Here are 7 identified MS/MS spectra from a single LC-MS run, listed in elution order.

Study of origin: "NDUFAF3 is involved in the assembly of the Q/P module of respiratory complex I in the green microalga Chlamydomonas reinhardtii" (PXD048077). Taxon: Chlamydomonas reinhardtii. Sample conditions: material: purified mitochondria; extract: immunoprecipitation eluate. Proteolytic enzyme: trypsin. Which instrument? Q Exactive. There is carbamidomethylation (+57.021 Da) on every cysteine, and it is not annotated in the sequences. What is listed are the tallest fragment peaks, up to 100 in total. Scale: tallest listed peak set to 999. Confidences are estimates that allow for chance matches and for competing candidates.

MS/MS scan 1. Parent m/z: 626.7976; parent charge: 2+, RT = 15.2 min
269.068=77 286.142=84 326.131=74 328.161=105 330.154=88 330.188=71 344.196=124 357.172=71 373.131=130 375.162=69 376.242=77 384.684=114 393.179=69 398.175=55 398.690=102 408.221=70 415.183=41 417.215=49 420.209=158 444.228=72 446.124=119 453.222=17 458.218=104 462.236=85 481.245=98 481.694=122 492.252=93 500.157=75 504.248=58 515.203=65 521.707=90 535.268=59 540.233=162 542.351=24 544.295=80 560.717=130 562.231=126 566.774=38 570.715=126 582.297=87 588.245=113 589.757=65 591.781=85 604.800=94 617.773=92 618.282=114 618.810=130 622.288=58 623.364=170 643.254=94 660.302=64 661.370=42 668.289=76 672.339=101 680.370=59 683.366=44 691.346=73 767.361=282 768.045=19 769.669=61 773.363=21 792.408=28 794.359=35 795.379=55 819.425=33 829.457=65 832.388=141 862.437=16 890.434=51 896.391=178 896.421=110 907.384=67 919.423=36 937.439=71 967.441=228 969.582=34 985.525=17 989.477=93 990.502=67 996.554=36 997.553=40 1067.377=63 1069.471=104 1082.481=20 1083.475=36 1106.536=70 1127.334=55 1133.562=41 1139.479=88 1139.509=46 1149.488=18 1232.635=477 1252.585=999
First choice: IGDAEVQYDSR (confidence 90%)
Explained intensity: 15%
Backbone bonds with an ion: 7 of 10
Order not shown by the fragments: Y8-R11
Assignments:
  286.142 b3
  357.172 b4
  540.233 y4
  617.773 precursor-H2O++
  618.282 precursor-NH3++
  668.289 y5
  767.361 y6
  896.421 y7
  967.441 y8
  1082.481 y9
  1139.509 y10

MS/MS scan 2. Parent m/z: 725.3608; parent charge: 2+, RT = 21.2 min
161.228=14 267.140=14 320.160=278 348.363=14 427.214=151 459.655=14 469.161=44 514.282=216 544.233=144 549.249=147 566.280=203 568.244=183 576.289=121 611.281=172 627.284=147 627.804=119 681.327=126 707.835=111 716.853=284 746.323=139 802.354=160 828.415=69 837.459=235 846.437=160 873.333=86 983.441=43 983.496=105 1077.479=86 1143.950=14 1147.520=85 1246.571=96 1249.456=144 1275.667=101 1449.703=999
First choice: GVYFHTDGAQAVGK (confidence 90%)
Explained intensity: 28%
Backbone bonds with an ion: 5 of 13
Order not shown by the fragments: G1-Y3, T6-A11, G13-K14
Assignments:
  320.160 b3
  549.249 internal-YFHT
  716.853 precursor-NH3++
  802.354 b7-H2O
  828.415 y9-H2O
  846.437 y9
  983.496 y10
  1147.520 b11
  1246.571 b12

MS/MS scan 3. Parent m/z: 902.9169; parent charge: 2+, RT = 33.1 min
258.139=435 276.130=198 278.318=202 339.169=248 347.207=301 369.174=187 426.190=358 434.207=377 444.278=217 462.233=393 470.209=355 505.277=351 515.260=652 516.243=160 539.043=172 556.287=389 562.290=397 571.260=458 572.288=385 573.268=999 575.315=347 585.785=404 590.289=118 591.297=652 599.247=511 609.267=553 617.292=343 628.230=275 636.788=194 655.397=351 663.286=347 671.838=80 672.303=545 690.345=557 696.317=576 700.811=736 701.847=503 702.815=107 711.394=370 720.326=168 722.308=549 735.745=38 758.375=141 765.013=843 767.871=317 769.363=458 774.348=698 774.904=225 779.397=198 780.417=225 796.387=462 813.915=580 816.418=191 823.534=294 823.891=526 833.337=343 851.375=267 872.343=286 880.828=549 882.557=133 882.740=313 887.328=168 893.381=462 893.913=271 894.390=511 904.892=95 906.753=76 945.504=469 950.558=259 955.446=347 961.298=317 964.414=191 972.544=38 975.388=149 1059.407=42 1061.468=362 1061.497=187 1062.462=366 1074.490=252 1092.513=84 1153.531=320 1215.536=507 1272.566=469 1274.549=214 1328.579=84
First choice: TGVFQGPGPNCDIDTAR (confidence 99%)
Explained intensity: 33%
Backbone bonds with an ion: 12 of 16
Order not shown by the fragments: T1-G2, P7-G8, T15-R17
Assignments:
  347.207 y3
  462.233 y4
  515.260 b5-H2O
  516.243 b5-NH3
  572.288 b6-H2O
  573.268 b6-NH3
  575.315 y5
  590.289 b6
  636.788 y12++
  690.345 y6
  700.811 y13++
  774.348 y14++
  823.891 y15++
  833.337 y7-NH3
  893.913 precursor-H2O++
  894.390 precursor-NH3++
  955.446 b10
  964.414 y8
  1061.468 y9
  1062.462 y9 iso1
  1215.536 y11
  1272.566 y12

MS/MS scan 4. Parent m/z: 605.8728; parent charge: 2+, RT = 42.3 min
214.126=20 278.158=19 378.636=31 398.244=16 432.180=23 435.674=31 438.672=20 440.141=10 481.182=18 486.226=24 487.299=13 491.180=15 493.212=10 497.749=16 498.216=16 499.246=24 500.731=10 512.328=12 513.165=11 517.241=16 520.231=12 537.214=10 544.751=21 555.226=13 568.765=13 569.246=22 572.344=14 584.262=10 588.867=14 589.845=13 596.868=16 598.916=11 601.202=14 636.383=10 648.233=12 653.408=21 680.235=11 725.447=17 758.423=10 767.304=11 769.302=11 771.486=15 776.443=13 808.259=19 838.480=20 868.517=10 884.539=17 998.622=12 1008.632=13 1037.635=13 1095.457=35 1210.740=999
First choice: GRLNVLANVVR (confidence 90%)
Explained intensity: 62%
Backbone bonds with an ion: 5 of 10
Order not shown by the fragments: G1-R2, N4-L6, V9-R11
Assignments:
  214.126 b2
  487.299 y4
  596.868 precursor-H2O++
  636.383 b6-NH3
  653.408 b6
  838.480 b8
  884.539 y8
  1210.740 precursor

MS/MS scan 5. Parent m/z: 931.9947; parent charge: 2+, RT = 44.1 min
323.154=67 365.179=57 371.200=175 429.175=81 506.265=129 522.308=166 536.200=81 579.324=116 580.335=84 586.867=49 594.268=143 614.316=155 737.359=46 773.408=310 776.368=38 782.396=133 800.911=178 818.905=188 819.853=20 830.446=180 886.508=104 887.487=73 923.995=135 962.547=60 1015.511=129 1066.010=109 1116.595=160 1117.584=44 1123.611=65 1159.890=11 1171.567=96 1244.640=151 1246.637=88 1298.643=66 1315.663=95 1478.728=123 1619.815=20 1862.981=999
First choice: IIGTYAQTELGHGTFVR (confidence 99%)
Explained intensity: 55%
Backbone bonds with an ion: 8 of 16
Order not shown by the fragments: G3-T4, T8-L10, G11-H12, T14-R17
Assignments:
  522.308 y4
  579.324 y5
  614.316 y11-NH3++
  773.408 y7
  818.905 y15++
  830.446 b8-H2O
  1116.595 y10
  1244.640 y11
  1298.643 y12-NH3
  1315.663 y12
  1478.728 y13
  1862.981 precursor

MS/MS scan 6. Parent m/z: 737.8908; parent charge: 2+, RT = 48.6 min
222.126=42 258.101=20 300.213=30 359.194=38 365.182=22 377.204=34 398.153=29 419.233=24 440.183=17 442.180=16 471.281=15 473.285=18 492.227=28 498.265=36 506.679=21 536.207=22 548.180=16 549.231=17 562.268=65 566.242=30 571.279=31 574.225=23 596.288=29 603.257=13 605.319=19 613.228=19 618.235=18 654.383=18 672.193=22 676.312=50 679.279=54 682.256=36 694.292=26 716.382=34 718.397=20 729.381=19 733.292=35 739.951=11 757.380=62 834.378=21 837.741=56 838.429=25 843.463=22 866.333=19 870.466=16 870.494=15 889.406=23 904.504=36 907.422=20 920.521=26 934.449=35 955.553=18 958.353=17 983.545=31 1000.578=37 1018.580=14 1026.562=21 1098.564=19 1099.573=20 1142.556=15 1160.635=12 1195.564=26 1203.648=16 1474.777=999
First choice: DRADIVSLIDTEK (confidence 90%)
Explained intensity: 54%
Backbone bonds with an ion: 6 of 12
Order not shown by the fragments: D1-R2, A3-I5, V6-S7, T11-K13
Assignments:
  359.194 y3-H2O
  377.204 y3
  440.183 b4-H2O
  492.227 y4
  571.279 b5
  605.319 y5
  718.397 y6
  729.381 precursor-NH3++
  757.380 b7
  870.466 b8
  904.504 y8
  955.553 a9
  983.545 b9
  1098.564 b10
  1099.573 b10 iso1
  1203.648 y11
  1474.777 precursor

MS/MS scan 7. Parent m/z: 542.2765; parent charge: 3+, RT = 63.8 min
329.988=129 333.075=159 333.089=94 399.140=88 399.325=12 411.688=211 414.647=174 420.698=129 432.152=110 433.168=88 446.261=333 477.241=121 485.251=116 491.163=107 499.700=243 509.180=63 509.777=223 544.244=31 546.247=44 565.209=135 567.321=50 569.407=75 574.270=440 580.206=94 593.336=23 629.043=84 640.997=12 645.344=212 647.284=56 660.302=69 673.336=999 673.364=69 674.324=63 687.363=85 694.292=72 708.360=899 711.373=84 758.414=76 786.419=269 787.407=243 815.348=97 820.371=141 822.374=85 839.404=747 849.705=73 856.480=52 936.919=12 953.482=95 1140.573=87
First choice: KICDGVLMDFDALK (confidence 90%)
Explained intensity: 55%
Backbone bonds with an ion: 6 of 13
Order not shown by the fragments: K1-G5, D11-K14
Assignments:
  333.089 internal-CDG
  411.688 y7-NH3++
  446.261 y4
  574.270 b5
  593.336 y5
  645.344 a6
  673.336 b6
  674.324 b12-H2O++
  708.360 y6
  786.419 b7
  822.374 y7-NH3
  839.404 y7